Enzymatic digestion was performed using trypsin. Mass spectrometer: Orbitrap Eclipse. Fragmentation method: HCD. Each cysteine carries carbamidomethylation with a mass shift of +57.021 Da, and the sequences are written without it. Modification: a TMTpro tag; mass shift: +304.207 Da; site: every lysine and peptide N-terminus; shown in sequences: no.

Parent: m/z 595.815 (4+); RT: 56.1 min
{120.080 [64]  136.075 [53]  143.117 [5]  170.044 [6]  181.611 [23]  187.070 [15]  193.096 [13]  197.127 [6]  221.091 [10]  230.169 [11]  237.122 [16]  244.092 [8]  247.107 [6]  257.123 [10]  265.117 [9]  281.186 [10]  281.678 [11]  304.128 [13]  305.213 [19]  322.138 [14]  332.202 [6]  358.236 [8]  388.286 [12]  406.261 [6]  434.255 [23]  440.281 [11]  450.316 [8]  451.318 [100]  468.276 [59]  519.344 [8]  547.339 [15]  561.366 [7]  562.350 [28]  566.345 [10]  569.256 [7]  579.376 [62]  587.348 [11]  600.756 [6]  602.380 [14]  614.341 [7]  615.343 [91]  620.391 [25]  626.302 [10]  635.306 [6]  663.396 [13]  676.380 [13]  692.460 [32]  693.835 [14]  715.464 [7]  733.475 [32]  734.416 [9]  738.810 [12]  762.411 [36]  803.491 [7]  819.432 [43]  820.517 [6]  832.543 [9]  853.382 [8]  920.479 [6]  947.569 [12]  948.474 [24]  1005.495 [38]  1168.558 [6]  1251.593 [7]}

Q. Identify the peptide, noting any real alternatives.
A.
- YFFGEGYTYGAQLQK (prob. 99%)

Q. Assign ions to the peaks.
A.
imm(F): 120.080
imm(Y): 136.075
GE internal: 187.070
GY-CO internal: 193.096
GY internal: 221.091
YT-CO internal: 237.122
GEG internal: 244.092
YT-H2O internal: 247.107
GAQ internal: 257.123
YT internal: 265.117
y2-NH3^2: 281.678
GYT-H2O internal: 304.128
whole tag: 305.213
GYT internal: 322.138
a1: 440.281
y1: 451.318
b1: 468.276
y2-H2O: 561.366
y2-NH3: 562.350
y2: 579.376
a2: 587.348
b2: 615.343
y3: 692.460
a3: 734.416
b3: 762.411
y4-NH3: 803.491
b4: 819.432
y4: 820.517
a5: 920.479
b5: 948.474
b6: 1005.495
b7: 1168.558
b8-H2O: 1251.593

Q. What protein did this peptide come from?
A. RNA demethylase ALKBH5 (ALKBH5, Q6P6C2), residues 133 to 147.

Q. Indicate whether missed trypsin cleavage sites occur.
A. No missed sites.